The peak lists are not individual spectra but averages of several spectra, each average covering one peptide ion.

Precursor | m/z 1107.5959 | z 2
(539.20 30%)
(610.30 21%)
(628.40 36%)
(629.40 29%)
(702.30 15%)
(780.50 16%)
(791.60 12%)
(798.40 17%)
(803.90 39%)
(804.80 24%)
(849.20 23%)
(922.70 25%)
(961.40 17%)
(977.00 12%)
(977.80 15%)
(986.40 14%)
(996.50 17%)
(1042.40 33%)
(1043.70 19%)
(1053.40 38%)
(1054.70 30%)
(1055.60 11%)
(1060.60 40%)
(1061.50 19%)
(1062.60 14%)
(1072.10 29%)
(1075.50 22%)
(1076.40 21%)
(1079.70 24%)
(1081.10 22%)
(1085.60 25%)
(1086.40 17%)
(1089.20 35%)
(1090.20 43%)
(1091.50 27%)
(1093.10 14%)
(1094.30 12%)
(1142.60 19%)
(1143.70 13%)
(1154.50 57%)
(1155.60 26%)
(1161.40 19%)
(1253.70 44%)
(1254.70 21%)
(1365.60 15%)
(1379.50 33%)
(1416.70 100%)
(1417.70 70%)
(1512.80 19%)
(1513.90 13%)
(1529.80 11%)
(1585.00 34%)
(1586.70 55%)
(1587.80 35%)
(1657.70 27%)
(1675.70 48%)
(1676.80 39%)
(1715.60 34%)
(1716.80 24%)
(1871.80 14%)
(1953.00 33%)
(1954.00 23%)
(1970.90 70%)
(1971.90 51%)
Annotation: y5 539.20, y6 702.30, y8 996.50, y9 1053.40, y10 1154.50, y11 1253.70, y12 1416.70, y13 1529.80, y14 1586.70, y15 1715.60, y16++ 922.70, y17 1971.90, b5 628.40, b7 798.40, b8 961.40, b10 1161.40, b12 1365.60, b13 1512.80, b14 1675.70, b16 1871.80, b17 1970.90, b9-H2O 1042.40, b14-H2O 1657.70, b5-H2O or b11++ 610.30, y17++ or b17++ 986.40, y10 13C 1155.60, y11 13C 1254.70, y12 13C 1417.70, b13 13C 1513.90, y14 13C 1587.80, b14 13C 1676.80
Best match: ELQKEGIYVTGFFYPVVPK (prob. 99%)
Modified residues: none; Source protein: 2-amino-3-ketobutyrate coenzyme A ligase (kbl, P0AB77); Residues: 344-362; Organism: Escherichia coli; Order taken from the database: E1-L2, P15-V16, P18-K19

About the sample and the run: Sample source (organism): Escherichia coli. Note that fragmentation was by CID. Fragment masses are of low resolution, good to about 0.5 m/z.